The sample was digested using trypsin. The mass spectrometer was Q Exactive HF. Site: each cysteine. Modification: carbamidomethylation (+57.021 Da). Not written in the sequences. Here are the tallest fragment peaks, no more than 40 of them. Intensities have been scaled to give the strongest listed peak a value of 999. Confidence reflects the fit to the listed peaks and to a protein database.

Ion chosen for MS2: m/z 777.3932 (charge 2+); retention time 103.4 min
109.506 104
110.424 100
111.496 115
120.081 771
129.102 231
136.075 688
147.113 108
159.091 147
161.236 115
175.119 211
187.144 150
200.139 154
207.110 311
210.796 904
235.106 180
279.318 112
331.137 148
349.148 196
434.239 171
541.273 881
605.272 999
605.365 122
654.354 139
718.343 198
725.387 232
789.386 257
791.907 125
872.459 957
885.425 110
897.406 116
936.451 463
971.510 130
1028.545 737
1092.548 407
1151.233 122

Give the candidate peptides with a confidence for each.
{"SFGGIGVFAIPEM[Oxidation]GR": "99%"}

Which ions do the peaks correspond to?
mz,ion
175.119,y(1) +R
605.272,y(5)
718.343,y(6) +I
789.386,y(7) +A
936.451,y(8) +F
1092.548,y(10) +GV
235.106,b(2) +SF
349.148,b(4) +GG
654.354,y(6)-CH4SO
725.387,y(7)-CH4SO
872.459,y(8)-CH4SO
331.137,b(4)-H2O
1028.545,b(11)-H2O
207.110,a(2)
120.081,immonium F

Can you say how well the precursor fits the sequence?
Calculated m/z: 777.3927; error: +0.7 ppm.

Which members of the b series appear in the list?
b2 and b4.

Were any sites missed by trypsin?
No site was missed.